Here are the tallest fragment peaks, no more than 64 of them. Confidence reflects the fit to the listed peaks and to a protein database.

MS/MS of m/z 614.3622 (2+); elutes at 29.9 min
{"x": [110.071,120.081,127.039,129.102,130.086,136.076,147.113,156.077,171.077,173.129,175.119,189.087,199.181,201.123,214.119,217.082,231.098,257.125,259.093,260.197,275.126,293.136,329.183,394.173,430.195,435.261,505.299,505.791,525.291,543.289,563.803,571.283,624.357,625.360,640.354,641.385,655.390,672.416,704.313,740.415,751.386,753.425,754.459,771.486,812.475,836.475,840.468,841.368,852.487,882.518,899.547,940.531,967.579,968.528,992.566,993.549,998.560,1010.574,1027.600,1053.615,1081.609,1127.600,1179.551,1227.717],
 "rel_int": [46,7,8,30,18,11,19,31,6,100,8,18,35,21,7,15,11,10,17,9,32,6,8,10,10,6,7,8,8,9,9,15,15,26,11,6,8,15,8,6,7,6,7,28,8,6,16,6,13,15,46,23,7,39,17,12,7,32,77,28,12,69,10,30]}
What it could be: {"SLQQVRQQLK": "99%"}
Modifications: none
Chemical formula: C52H94N18O16
Monoisotopic mass: 1226.7095 Da
Precursor mass error: +0.3 ppm
Backbone bonds with an ion: 7 of 9
Species: Homo sapiens
Fragment annotation: {"147.113": "y1", "260.197": "y2", "672.416": "y5", "771.486": "y6", "899.547": "y7", "1027.600": "y8", "201.123": "b2", "329.183": "b3", "840.468": "b7", "968.528": "b8", "1081.609": "b9", "129.102": "y1-H2O", "130.086": "y1-NH3", "655.390": "y5-NH3", "754.459": "y6-NH3", "882.518": "y7-NH3", "1010.574": "y8-NH3", "505.791": "y8-NH3(2+)", "173.129": "a2", "812.475": "a7", "940.531": "a8", "1053.615": "a9", "1227.717": "precursor", "257.125": "QQ internal"}

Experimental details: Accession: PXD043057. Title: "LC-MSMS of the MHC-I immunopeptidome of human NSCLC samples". The biological source of the sample is Homo sapiens. Sample details: material: lung tumor tissue; clinical group: non-small cell lung carcinoma; extract: MHC class I immunoprecipitation (W6/32), eluted peptides. Digestion enzyme: none used. MS instrument: orbitrap.